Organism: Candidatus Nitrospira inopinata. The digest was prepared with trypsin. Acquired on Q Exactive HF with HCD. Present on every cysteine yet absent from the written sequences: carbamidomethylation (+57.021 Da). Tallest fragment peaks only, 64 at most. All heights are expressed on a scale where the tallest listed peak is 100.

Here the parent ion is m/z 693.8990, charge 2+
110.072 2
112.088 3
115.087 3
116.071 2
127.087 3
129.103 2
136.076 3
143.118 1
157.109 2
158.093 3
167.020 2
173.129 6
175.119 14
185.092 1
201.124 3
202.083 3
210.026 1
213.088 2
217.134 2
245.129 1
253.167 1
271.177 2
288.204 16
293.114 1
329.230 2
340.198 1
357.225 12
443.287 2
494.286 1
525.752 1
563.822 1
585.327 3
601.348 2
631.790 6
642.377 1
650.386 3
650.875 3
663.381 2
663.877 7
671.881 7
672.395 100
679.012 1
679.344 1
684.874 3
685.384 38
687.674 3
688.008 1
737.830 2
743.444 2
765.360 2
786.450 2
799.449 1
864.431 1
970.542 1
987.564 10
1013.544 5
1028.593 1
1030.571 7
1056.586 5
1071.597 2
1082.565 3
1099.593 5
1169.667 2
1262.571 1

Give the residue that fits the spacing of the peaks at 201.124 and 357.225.
The peaks are 156.101 apart, matching arginine (R) with residue mass 156.101.

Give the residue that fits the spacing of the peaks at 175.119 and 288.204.
The gap equals 113.085 and corresponds to leucine or isoleucine (L/I), which has a residue mass of 113.084.

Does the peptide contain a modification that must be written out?
Yes, the peptide bears carbamylation on K8.

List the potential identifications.
SLRPFPTK[+43.0058]ELR
Confidence: 0.90
Also possible: none found

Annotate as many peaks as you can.
R-NH3 immonium 112.09
y1-H2O 157.11
y1-NH3 158.09
a2 173.13
y1 175.12
b2 201.12
y2-NH3 271.18
y2 288.20
a3 329.23
b3-NH3 340.20
b3 357.23
y9-NH3 2+ 585.33
b5 601.35
y10 2+ 650.39
precursor-NH3 2+ 685.38
y6 786.45
b7 799.45
b8 970.54
y8-NH3 1013.54
y8 1030.57
a9 1071.60
b9-NH3 1082.57
b9 1099.59

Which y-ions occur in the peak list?
y1, y2, y6, y8 and y10.

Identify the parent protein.
2-oxoglutarate:ferredoxin oxidoredutase alpha subunit (forA, A0A0S4KPW9), residues 343 to 353.